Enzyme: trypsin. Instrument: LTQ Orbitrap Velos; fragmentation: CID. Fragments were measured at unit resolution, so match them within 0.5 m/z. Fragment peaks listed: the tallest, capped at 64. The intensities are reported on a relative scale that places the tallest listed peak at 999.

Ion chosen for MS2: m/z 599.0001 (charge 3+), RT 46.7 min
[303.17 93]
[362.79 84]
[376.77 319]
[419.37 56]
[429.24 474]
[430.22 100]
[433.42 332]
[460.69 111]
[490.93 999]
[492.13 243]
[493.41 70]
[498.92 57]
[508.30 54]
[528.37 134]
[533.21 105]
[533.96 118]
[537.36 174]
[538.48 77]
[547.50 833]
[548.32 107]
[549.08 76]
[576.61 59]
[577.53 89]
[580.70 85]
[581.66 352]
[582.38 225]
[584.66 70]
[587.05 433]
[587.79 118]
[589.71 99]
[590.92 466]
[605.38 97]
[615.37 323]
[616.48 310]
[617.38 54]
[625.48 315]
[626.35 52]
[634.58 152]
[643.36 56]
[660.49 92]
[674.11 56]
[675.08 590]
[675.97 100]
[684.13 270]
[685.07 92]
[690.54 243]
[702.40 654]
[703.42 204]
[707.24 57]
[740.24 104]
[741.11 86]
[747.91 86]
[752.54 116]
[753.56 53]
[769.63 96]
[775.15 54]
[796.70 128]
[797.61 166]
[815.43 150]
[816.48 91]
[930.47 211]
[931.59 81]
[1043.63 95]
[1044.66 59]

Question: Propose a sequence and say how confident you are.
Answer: TRPHIFLDLSSVPQGK
Certainty: 0.99

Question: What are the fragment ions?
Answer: 303.17 b5²⁺; 376.77 b6²⁺; 429.24 y4; 430.22 y4 iso1; 433.42 b7²⁺; 490.93 b8²⁺; 528.37 y5; 547.50 b9²⁺; 590.92 b10²⁺; 605.38 b5; 615.37 y6; 625.48 b11-H2O²⁺; 634.58 b11²⁺; 643.36 y12-H2O²⁺; 675.08 b12-H2O²⁺; 684.13 b12²⁺; 702.40 y7; 703.42 y7 iso1; 752.54 b6; 753.56 b6 iso1; 769.63 y14²⁺; 796.70 b14²⁺; 815.43 y8; 816.48 y8 iso1; 930.47 y9; 931.59 y9 iso1; 1043.63 y10; 1044.66 y10 iso1

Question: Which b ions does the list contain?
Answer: b5, b6, b7, b8, b9, b10, b11, b12 and b14.

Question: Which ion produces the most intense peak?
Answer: Peak at m/z 490.93, assigned b8²⁺: the first 8 residues (TRPHIFLD), charge 2+.